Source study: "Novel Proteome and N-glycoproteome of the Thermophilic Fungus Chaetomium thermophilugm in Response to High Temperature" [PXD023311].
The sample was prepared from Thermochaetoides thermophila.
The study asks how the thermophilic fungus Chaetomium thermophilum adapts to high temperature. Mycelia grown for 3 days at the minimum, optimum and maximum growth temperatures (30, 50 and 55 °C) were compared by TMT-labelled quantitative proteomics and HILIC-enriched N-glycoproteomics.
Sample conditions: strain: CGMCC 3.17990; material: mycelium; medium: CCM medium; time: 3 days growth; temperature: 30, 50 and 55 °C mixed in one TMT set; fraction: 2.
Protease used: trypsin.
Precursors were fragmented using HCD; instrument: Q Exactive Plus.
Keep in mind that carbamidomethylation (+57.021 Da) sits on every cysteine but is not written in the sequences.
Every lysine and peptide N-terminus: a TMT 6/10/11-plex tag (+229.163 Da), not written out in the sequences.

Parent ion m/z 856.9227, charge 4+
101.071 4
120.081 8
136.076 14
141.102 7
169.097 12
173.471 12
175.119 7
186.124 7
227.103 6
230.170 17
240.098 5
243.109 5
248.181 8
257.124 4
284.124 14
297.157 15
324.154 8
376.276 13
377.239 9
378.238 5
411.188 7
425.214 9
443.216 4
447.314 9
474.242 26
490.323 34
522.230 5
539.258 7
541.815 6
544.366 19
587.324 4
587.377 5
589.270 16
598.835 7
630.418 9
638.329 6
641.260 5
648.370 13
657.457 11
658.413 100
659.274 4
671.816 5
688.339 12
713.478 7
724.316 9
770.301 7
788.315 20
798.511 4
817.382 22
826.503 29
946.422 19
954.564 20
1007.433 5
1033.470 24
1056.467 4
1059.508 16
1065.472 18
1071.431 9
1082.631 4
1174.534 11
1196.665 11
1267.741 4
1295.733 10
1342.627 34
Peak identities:
- imm(Q), 101.071
- imm(F), 120.081
- internal PA-CO, 141.102
- internal PA, 169.097
- y1, 175.119
- internal PE, 227.103
- cleaved tag, 230.170
- internal QN, 243.109
- internal QQ, 257.124
- internal PAD, 284.124
- internal PAQ, 297.157
- internal PPE, 324.154
- b1, 377.239
- internal PPES, 411.188
- internal PAQQ, 425.214
- y4, 474.242
- b2, 490.323
- internal PAQQN, 539.258
- b3, 587.377
- y5, 589.270
- a4, 630.418
- internal PAQQNV, 638.329
- b4, 658.413
- internal PPESM(ox)T, 659.274
- y12²⁺, 671.816
- y6, 688.339
- a6, 798.511
- y7, 817.382
- b6, 826.503
- y8, 946.422
- b7, 954.564
- y19-CH4SO²⁺, 1033.470
- y19-H2O²⁺, 1056.467
- y9, 1059.508
- y19²⁺, 1065.472
- b8, 1082.631
- y10, 1174.534
- b9, 1196.665
- a10, 1267.741
- b10, 1295.733
- y12, 1342.627
Potential peptides:
1) FLPAPAQQNVPPESM(ox)TEPADLEEVDNANR (confident)
Modifications: oxidation on M15
Molecular formula: C144[13C]4H231N38[15N]O52S
Precursor neutral mass: 3423.662 Da